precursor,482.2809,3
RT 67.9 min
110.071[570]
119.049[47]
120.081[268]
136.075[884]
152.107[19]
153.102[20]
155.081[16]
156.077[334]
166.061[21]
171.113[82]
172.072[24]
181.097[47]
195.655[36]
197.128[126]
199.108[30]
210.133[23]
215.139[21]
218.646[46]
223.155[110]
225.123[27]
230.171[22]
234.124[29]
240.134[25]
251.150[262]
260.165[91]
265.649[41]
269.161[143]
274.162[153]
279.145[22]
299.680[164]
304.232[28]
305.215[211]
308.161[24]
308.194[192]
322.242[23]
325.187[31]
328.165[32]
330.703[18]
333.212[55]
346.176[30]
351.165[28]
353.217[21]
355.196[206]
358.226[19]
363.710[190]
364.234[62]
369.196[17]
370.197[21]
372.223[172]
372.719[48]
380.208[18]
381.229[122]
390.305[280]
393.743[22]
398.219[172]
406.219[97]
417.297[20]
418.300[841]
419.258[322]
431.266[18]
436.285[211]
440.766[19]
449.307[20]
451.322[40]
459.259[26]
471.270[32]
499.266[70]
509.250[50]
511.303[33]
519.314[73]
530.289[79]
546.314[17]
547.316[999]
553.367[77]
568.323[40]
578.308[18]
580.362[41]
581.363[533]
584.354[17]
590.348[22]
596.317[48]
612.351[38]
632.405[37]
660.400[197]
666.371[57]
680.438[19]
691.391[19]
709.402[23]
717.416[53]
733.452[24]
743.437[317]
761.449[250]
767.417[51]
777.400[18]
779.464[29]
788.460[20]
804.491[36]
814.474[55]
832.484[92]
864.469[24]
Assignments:
156.077	y1+ +H
269.161	y2+ +L
406.219	y3+ +H
666.371	y5+ +FL
767.417	y6+ +T
864.469	y7+ +P
418.300	b1+ +[TMTpro]-I
581.363	b2+ +Y
779.464	b4+ +PT
251.150	y2-H2O+
660.400	b3-H2O+
761.449	b4-H2O+
390.305	a1+
553.367	a2+
171.113	internal PT-CO
181.097	internal PT-H2O
199.108	internal PT
328.165	internal PTF-H2O
346.176	internal PTF
364.234	internal LHL
398.219	internal FLH
459.259	internal PTFL
499.266	internal TFLH
511.303	internal FLHL
596.317	internal PTFLH
709.402	internal PTFLHL
110.071	H immonium
120.081	F immonium
136.075	Y immonium
305.215	tag ion
Peptide call: [TMTpro]-IYPTFLHLH
Probability: 0.99
Other possibilities: none
Elemental formula: C65[13C]7H106N14[15N]2O15 | Monoisotopic mass: 1443.8199 Da | Backbone bonds with an ion: 7 of 8 | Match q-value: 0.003 | Protein's organism: Homo sapiens | Observed mass: 1443.821 Da | Specificity: one end was not made by the enzyme

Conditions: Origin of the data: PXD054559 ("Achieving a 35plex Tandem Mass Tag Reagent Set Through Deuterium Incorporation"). Species sampled: Homo sapiens. The sample: material: cells. The proteins had been digested by trypsin. The data were collected using HCD fragmentation.